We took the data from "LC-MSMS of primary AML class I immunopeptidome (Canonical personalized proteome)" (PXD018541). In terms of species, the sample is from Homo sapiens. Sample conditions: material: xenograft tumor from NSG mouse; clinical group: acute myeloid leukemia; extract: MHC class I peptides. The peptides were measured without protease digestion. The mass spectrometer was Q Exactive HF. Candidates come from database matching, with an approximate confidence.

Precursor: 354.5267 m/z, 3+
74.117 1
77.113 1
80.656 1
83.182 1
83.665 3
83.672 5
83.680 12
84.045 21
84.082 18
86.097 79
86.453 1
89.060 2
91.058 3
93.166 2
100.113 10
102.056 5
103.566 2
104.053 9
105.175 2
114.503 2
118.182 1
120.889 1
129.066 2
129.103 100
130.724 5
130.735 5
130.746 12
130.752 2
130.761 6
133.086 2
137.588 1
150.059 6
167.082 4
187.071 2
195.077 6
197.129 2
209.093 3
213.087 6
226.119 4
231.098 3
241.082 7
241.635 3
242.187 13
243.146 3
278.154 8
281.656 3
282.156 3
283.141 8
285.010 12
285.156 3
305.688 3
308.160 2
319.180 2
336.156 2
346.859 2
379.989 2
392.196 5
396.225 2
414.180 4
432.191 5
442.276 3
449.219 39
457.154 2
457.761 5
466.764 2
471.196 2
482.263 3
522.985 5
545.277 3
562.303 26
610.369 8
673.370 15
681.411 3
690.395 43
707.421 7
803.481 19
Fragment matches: {"84.045": "imm(E-H2O)", "84.082": "imm(K-NH3)", "86.097": "imm(L/I)", "102.056": "a1", "104.053": "imm(M)", "150.059": "y1", "231.098": "a2", "241.082": "b2-H2O", "241.635": "b4-H2O++", "242.187": "internal LK", "243.146": "internal NK", "278.154": "y2", "281.656": "y5++", "285.156": "internal IGN", "392.196": "y3", "432.191": "y4-NH3", "449.219": "y4", "457.761": "y8-H2O++", "466.764": "y8++", "482.263": "b4-H2O", "545.277": "y5-NH3", "562.303": "y5", "673.370": "y6-NH3", "690.395": "y6", "803.481": "y7"}
Best candidate: EELKIGNKM, confident, 99%
Modified residues: none; Elemental formula: C45H80N12O15S; Matched intensity: 55%; Cleavages seen: 8 of 8; From protein: Septin-6 (SEPTIN6, Q14141); Protein positions: 242-250; Species: Homo sapiens